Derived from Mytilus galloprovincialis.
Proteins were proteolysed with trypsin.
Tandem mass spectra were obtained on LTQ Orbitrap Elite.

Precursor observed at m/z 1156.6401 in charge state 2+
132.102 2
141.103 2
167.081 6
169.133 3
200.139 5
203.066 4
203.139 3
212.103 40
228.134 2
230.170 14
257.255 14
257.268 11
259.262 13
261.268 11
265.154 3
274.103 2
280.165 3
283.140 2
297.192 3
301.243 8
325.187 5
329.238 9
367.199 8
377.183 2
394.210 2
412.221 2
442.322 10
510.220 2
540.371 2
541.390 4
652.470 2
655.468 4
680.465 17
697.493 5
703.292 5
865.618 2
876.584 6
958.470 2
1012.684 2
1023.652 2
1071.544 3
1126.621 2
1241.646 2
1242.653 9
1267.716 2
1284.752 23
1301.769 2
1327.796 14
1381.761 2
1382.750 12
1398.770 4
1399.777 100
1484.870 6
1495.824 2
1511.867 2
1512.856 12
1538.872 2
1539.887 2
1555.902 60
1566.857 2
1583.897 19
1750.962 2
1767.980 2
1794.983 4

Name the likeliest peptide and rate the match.
(+229.16)-VIVRPVFEDDLAPNISDAL (very high)

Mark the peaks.
132.102 is y1; 203.139 is y2; 329.238 is b1; 442.322 is b2; 541.390 is b3; 697.493 is b4; 1284.752 is b9; 1399.777 is b10; 1512.856 is b11; 1583.897 is b12; 1794.983 is b14; 680.465 is b4-NH3; 876.584 is b6-NH3; 1023.652 is b7-NH3; 1267.716 is b9-NH3; 1381.761 is b10-H2O; 1382.750 is b10-NH3; 1495.824 is b11-NH3; 1566.857 is b12-NH3; 301.243 is a1; 1484.870 is a11; 1555.902 is a12; 200.139 is int. NI-CO; 203.066 is int. SD; 212.103 is int. PN; 228.134 is int. NI; 274.103 is int. SDA; 283.140 is int. APN; 325.187 is int. PNI; 412.221 is int. PNIS; 703.292 is int. PVFEDD; 230.170 is cleaved tag

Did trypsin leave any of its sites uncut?
No missed sites.

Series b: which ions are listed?
b1, b2, b3, b4, b9, b10, b11, b12 and b14.

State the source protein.
Uncharacterized protein (AM593_03273, A0A3R5Q337), residues 206 to 224.